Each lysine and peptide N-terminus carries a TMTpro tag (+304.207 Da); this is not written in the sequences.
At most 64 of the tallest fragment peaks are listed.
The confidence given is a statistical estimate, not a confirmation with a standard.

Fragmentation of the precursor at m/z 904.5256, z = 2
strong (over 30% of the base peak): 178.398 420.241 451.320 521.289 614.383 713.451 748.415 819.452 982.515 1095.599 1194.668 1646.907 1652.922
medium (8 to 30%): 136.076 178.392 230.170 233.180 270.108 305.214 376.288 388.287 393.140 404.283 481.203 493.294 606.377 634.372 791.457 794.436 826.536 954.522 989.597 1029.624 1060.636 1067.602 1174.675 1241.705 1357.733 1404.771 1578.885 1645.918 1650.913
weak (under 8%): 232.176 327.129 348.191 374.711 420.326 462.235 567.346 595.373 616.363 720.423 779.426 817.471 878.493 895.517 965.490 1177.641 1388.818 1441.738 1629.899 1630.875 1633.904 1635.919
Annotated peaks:
- imm(Y), 136.076
- whole tag, 305.214
- internal AYI, 348.191
- b1, 420.241
- y1, 451.320
- internal INAY, 462.235
- a2, 493.294
- b2, 521.289
- a3, 606.377
- y2, 614.383
- b3-H2O, 616.363
- b3, 634.372
- y3, 713.451
- a4, 720.423
- b4, 748.415
- a5, 791.457
- b5, 819.452
- y4, 826.536
- p-H2O^2, 895.517
- a6, 954.522
- b6-NH3, 965.490
- b6, 982.515
- y5, 989.597
- y6, 1060.636
- a7, 1067.602
- b7, 1095.599
- y7, 1174.675
- b8-NH3, 1177.641
- b8, 1194.668
- b9, 1357.733
- y9, 1388.818
Shortlist:
  DTINAYIVYK [0.99]
PTMs: only the fixed ones | Calculated monoisotopic mass: 1807.0377 Da | Matched intensity: 65% | Cleavages seen: 9 of 9 | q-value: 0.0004 | Precursor neutral mass: 1807.037 Da

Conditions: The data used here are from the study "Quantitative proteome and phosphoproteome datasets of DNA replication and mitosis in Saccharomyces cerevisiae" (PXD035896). In terms of species, the sample is from Saccharomyces cerevisiae. Experimental condition: strain: W303; material: cells; genotype: wild type; medium: YEPD (yeast extract, peptone, glucose); method: TMT isobaric labelling. The digest was prepared with trypsin. The data were collected using HCD fragmentation.